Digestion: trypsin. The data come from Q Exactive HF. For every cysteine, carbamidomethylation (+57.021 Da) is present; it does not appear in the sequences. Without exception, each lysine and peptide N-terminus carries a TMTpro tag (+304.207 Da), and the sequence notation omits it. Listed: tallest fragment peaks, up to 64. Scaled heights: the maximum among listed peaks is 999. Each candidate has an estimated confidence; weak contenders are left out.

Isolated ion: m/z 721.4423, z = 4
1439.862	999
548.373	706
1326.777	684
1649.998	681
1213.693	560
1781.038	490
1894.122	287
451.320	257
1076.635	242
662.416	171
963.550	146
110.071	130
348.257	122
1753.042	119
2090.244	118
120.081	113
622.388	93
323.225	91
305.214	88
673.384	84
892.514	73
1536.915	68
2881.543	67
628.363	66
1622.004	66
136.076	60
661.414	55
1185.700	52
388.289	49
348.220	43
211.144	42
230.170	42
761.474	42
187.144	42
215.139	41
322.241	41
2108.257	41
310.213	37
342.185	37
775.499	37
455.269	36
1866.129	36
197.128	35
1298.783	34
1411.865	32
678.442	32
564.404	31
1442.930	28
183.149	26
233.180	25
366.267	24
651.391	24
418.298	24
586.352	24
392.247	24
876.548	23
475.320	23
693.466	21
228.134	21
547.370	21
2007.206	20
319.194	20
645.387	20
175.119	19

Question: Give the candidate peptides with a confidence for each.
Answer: ELTLMALHIIPLMLLTINPK [fairly high, 90%]; else LETLMALHIIPLMLLTINPK [very low, 10%]

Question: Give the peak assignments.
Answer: 451.320 = y1; 548.373 = y2; 662.416 = y3; 775.499 = y4; 876.548 = y5; 761.474 = b4; 892.514 = b5; 963.550 = b6; 1076.635 = b7; 1213.693 = b8; 1326.777 = b9; 1439.862 = b10; 1536.915 = b11; 1649.998 = b12; 1781.038 = b13; 1894.122 = b14; 2007.206 = b15; 2108.257 = b16; 645.387 = y3-NH3; 2090.244 = b16-H2O; 1185.700 = a8; 1298.783 = a9; 1411.865 = a10; 1622.004 = a12; 1753.042 = a13; 1866.129 = a14; 183.149 = internal-IP-CO; 187.144 = internal-LT-CO; 197.128 = internal-LT-H2O; 211.144 = internal-IP; 215.139 = internal-LT; 228.134 = internal-IN; 342.185 = internal-PLM; 455.269 = internal-IPLM; 110.071 = imm H; 305.214 = cleaved tag

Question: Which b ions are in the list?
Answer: b4, b5, b6, b7, b8, b9, b10, b11, b12, b13, b14, b15 and b16.